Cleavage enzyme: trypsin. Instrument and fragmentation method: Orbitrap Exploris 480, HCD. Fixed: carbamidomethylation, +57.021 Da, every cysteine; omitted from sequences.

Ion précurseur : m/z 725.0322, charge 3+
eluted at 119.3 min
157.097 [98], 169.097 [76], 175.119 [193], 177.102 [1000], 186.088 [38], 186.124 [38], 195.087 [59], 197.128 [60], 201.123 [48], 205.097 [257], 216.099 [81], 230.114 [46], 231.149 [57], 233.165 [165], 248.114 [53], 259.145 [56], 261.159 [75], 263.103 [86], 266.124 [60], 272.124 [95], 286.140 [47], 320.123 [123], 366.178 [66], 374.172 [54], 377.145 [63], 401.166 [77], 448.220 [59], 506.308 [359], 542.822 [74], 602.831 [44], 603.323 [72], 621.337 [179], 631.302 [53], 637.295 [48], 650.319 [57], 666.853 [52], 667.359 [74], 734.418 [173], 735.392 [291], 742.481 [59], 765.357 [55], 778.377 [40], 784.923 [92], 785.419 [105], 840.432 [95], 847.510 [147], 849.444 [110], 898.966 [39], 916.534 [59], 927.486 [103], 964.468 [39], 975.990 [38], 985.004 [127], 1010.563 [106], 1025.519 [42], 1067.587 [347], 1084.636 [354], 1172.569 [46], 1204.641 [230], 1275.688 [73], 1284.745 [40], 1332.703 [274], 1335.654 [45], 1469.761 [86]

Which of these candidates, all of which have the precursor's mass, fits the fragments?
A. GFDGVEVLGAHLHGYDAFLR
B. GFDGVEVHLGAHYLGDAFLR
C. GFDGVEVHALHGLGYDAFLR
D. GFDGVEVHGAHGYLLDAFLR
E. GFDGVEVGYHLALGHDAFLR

D - GFDGVEVHGAHGYLLDAFLR.

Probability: 99%
Labelled peaks: 157.097 (int(GV)) | 175.119 (y1) | 177.102 (a2) | 195.087 (int(HG)) | 205.097 (b2) | 233.165 (int(FL-CO)) | 261.159 (int(FL)) | 263.103 (int(FD)) | 266.124 (int(HGA)) | 272.124 (int(DGV)) | 286.140 (int(GVE)) | 320.123 (b3) | 366.178 (int(EVH)) | 377.145 (b4) | 401.166 (int(DGVE)) | 506.308 (y4) | 602.831 (y10^2+) | 603.323 (y5-H2O) | 621.337 (y5) | 666.853 (y12^2+) | 667.359 (y12^2+ iso1) | 734.418 (y6) | 735.392 (y13^2+) | 784.923 (y14^2+) | 785.419 (y14^2+ iso1) | 840.432 (y15-H2O^2+) | 847.510 (y7) | 849.444 (y15^2+) | 898.966 (y16^2+) | 927.486 (y17^2+) | 975.990 (y18-H2O^2+) | 985.004 (y18^2+) | 1010.563 (y8) | 1067.587 (y9) | 1204.641 (y10) | 1275.688 (y11) | 1332.703 (y12) | 1469.761 (y13)